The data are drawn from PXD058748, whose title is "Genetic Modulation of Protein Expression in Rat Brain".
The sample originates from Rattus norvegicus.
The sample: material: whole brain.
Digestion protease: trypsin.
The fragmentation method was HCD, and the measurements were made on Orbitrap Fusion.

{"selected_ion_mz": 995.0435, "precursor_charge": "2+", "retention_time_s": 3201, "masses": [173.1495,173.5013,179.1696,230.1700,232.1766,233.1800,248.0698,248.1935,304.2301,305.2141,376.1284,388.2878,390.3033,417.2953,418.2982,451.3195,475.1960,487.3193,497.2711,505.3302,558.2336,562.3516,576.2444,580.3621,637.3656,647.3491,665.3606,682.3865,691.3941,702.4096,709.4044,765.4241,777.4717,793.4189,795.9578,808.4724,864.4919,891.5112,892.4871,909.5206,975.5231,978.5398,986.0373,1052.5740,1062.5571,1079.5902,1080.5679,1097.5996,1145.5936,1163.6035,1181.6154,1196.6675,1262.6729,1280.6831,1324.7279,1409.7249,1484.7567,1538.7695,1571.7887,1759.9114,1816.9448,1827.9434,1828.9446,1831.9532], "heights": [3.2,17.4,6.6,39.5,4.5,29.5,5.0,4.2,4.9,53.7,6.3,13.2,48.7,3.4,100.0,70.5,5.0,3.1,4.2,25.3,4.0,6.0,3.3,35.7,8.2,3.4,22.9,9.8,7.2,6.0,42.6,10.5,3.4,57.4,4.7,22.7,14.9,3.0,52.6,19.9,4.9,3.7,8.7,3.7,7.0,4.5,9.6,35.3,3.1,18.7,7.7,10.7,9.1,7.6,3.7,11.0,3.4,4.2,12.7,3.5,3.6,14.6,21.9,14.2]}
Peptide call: (+304.21)-ISC(+57.02)QVTSTVEEK(+304.21)
Confidence: near certain, 99%
Calculated monoisotopic mass: 1988.0745 Da; Error: -1.1 ppm; Neutral mass: 1988.072 Da; Order not fixed by the main ion series: T6-S7
Fragment matches: [(248.07, "internal SC(+57.02)"), (305.21, "whole tag"), (376.13, "internal SC(+57.02)Q"), (390.30, "a1"), (418.30, "b1"), (451.32, "y1"), (475.20, "internal SC(+57.02)QV"), (487.32, "b2-H2O"), (505.33, "b2"), (562.35, "y2-H2O"), (580.36, "y2"), (637.37, "a3"), (647.35, "b3-H2O"), (665.36, "b3"), (691.39, "y3-H2O"), (709.40, "y3"), (765.42, "a4"), (793.42, "b4"), (808.47, "y4"), (864.49, "a5"), (891.51, "y5-H2O"), (892.49, "b5"), (909.52, "y5"), (975.52, "b6-H2O"), (978.54, "y6-H2O"), (986.04, "p-H2O++"), (1052.57, "a7"), (1062.56, "b7-H2O"), (1079.59, "y7-H2O"), (1080.57, "b7"), (1097.60, "y7"), (1163.60, "b8-H2O"), (1181.62, "b8"), (1196.67, "y8"), (1262.67, "b9-H2O"), (1280.68, "b9"), (1324.73, "y9"), (1409.72, "b10"), (1484.76, "y10"), (1538.77, "b11"), (1571.79, "y11")]